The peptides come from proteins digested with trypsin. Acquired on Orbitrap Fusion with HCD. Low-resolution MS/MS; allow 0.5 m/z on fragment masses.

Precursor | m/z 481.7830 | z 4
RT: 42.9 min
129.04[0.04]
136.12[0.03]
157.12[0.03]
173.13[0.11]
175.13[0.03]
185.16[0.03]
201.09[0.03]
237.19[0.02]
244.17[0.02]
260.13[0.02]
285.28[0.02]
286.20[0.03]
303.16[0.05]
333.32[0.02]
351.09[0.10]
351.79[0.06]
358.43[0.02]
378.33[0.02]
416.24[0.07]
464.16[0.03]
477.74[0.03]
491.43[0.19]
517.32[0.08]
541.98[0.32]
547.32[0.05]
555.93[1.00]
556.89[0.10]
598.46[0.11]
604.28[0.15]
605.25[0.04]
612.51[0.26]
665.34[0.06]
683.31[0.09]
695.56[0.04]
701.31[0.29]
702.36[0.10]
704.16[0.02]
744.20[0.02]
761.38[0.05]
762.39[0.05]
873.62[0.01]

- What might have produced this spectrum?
  RQLSLRLNELPSTLQR
Estimated confidence: 0.99
Other possibilities: none in contention

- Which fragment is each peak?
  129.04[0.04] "a_1"
136.12[0.03] "unassigned"
157.12[0.03] "y_1-H2O"
173.13[0.11] "unassigned"
175.13[0.03] "y_1"
185.16[0.03] "unassigned"
201.09[0.03] "unassigned"
237.19[0.02] "unassigned"
244.17[0.02] "unassigned"
260.13[0.02] "unassigned"
285.28[0.02] "unassigned"
286.20[0.03] "y_2-NH3"
303.16[0.05] "y_2"
333.32[0.02] "unassigned"
351.09[0.10] "y_6^2+"
351.79[0.06] "unassigned"
358.43[0.02] "unassigned"
378.33[0.02] "unassigned"
416.24[0.07] "y_3"
464.16[0.03] "unassigned"
477.74[0.03] "unassigned"
491.43[0.19] "b_8^2+"
517.32[0.08] "y_4"
541.98[0.32] "unassigned"
547.32[0.05] "unassigned"
555.93[1.00] "b_9^2+"
556.89[0.10] "unassigned"
598.46[0.11] "b_5"
604.28[0.15] "y_5"
605.25[0.04] "y_5 isotope"
612.51[0.26] "b_10^2+"
665.34[0.06] "unassigned"
683.31[0.09] "y_6-H2O"
695.56[0.04] "unassigned"
701.31[0.29] "y_6"
702.36[0.10] "y_6 isotope"
704.16[0.02] "unassigned"
744.20[0.02] "unassigned"
761.38[0.05] "unassigned"
762.39[0.05] "unassigned"
873.62[0.01] "unassigned"

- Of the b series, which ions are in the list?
  b5, b8, b9 and b10.

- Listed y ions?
  y1, y2, y3, y4, y5 and y6.

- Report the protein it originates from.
  Numb-like protein (Numbl, O08919), residues 321 to 336.